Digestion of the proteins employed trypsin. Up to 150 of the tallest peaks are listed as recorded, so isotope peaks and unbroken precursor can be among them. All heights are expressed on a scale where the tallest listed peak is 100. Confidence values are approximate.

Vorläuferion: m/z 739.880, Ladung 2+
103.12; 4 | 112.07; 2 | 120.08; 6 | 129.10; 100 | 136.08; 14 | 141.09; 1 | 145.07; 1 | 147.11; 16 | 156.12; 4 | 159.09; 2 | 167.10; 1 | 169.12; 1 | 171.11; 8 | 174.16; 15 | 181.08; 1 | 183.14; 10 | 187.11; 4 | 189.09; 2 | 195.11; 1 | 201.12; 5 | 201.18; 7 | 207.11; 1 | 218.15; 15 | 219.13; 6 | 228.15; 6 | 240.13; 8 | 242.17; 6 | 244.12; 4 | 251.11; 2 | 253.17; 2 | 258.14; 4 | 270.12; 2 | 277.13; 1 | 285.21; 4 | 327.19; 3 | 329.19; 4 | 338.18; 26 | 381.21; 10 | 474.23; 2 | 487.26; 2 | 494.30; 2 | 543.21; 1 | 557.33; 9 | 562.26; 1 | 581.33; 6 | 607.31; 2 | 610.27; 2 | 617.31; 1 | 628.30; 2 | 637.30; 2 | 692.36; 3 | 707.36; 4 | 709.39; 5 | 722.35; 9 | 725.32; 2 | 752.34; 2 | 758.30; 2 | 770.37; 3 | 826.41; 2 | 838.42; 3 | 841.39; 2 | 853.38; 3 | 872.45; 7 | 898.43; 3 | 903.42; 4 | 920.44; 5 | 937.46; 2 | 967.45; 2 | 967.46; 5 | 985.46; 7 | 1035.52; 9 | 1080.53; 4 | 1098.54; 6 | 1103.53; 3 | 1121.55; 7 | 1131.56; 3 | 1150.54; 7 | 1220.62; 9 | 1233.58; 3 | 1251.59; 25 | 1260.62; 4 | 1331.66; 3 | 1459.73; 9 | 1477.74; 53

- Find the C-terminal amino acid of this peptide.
  The residue is lysine (K).

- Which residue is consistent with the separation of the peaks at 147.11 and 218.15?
  Gap: 71.04 | Match: alanine (A) | Residue mass: 71.04

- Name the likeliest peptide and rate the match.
  1) KVTDYYQSIYAK (confident)

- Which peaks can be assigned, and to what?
  y1-18 at 129.10 | imm(Y) at 136.08 | y1 at 147.11 | y2-17 at 201.12 | y2 at 218.15 | y3 at 381.21 | y4 at 494.30 | y5 at 581.33 | b5 at 607.31 | y6-17 at 692.36 | y6 at 709.39 | b6 at 770.37 | y7 at 872.45 | b7 at 898.43 | b8-18 at 967.45 | b8 at 985.46 | y8 at 1035.52 | b9-18 at 1080.53 | b9 at 1098.54 | y9 at 1150.54 | y10-18 at 1233.58 | y10 at 1251.59

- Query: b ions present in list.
  b5, b6, b7, b8 and b9.

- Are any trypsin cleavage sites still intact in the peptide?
  Number missed: 1, directly after K1.

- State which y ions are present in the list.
  y1, y2, y3, y4, y5, y6, y7, y8, y9 and y10.